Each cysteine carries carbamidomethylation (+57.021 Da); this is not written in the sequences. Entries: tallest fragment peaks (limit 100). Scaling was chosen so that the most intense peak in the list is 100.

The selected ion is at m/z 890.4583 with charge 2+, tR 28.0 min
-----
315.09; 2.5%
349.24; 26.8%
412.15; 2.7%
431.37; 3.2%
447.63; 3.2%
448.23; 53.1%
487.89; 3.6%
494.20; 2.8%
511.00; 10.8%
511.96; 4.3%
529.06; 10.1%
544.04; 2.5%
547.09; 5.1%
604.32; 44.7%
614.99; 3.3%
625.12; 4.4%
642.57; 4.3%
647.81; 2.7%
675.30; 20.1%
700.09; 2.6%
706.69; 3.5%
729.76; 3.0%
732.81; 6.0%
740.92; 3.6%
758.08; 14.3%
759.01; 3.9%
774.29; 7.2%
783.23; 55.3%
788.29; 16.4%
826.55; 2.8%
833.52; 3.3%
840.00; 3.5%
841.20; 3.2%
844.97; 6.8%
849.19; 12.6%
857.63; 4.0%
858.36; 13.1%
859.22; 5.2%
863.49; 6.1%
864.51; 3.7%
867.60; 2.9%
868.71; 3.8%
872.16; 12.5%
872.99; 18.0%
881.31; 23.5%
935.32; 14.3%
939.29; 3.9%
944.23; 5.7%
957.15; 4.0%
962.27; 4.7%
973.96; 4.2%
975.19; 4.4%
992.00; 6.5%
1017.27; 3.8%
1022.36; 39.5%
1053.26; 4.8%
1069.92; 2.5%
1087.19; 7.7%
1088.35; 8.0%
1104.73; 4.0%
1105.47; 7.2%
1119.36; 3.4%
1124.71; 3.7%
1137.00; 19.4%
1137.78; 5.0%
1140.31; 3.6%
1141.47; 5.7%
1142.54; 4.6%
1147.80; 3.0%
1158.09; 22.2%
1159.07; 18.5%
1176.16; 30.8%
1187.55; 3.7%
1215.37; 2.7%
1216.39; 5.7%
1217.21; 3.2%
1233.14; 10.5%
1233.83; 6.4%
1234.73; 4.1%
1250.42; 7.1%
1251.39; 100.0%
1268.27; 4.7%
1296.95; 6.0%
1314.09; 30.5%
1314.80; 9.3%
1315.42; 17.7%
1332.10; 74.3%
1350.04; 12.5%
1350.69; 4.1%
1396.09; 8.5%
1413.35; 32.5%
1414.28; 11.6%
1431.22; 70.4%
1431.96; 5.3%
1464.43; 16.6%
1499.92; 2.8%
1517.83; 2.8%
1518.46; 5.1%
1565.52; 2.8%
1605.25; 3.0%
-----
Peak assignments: {"349.24": "y(3) +SSR", "448.23": "y(4) +V", "547.09": "y(5) +V", "604.32": "y(6) +G", "675.30": "y(7) +A", "788.29": "y(8) +L", "935.32": "y(9) +M[Oxidation]", "1022.36": "y(10) +S", "1251.39": "y(12) +ND", "1464.43": "y(14) +NV", "1565.52": "y(15) +T", "783.23": "y(15)^2+", "529.06": "b(5)", "758.08": "b(7) +ND", "1105.47": "b(10) +SM[Oxidation]L", "1176.16": "b(11) +A", "1518.46": "b(15)", "1119.36": "y(11)-18", "412.15": "b(4)-18", "511.00": "b(5)-18", "625.12": "b(6)-18", "975.19": "b(9)-17", "1088.35": "b(10)-17", "1215.37": "b(12)-18", "1216.39": "b(12)-17", "1315.42": "b(13)-17", "881.31": "precursor-18^2+", "759.01": "b(7) 13C", "1217.21": "b(12)-17 13C"}
Best candidate: TLTNVNDSM[Oxidation]LAGVVSSR
ID confidence: 99%
Could also be: none found
Modifications: oxidation on M9
Monoisotopic mass: 1778.8833 Da
Share of listed intensity explained: 48%
Order taken from the database: T1-L2, N4-V5, N6-D7, S16-R17

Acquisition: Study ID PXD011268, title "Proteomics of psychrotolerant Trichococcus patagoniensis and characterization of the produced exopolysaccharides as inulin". Sample origin: Trichococcus patagoniensis. Conditions of this sample: strain: DSM 18806T; material: cells; treatment: growth at 0 °C; extract: French press lysate, in-gel tryptic digest; fraction: gel slice c. Protein cleavage by trypsin. Instrument: LTQ Orbitrap, CID. Low-resolution MS/MS; allow 0.5 m/z on fragment masses.